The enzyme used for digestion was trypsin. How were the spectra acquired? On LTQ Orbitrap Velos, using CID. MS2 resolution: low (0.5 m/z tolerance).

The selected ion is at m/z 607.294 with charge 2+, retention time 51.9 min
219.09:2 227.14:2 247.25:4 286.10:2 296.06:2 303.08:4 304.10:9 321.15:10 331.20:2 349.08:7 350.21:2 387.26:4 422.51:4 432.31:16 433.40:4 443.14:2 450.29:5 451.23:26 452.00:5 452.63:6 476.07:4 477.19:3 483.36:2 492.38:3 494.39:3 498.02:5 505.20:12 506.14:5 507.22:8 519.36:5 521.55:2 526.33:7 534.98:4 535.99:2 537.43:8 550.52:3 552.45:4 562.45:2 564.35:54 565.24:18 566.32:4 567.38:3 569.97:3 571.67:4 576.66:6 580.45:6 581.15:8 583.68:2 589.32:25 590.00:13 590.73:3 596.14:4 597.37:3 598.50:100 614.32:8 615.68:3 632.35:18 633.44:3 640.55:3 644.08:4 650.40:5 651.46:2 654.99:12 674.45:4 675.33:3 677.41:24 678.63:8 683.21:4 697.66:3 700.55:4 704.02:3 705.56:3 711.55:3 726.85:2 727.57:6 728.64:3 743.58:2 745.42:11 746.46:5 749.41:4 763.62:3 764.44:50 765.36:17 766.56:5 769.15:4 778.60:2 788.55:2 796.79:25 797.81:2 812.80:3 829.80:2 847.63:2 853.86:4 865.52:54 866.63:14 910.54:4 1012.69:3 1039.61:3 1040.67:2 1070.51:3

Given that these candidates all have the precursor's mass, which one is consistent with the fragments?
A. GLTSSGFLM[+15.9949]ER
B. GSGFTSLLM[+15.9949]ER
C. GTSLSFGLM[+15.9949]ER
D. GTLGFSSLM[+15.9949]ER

Option B: GSGFTSLLM[+15.9949]ER.

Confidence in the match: very strong
Fragment annotation:
y2 304.10
a4 321.15
b4-H2O 331.20
b5-H2O 432.31
b5 450.29
y3 451.23
y4 564.35
y4 13C 565.24
precursor-H2O++ 598.50
b7-H2O 632.35
b7-H2O 13C 633.44
b7 650.40
b7 13C 651.46
y5 677.41
b8-H2O 745.42
y6 764.44
y6 13C 765.36
y7 865.52
y7 13C 866.63
b9 910.54
b10 1039.61
b10 13C 1040.67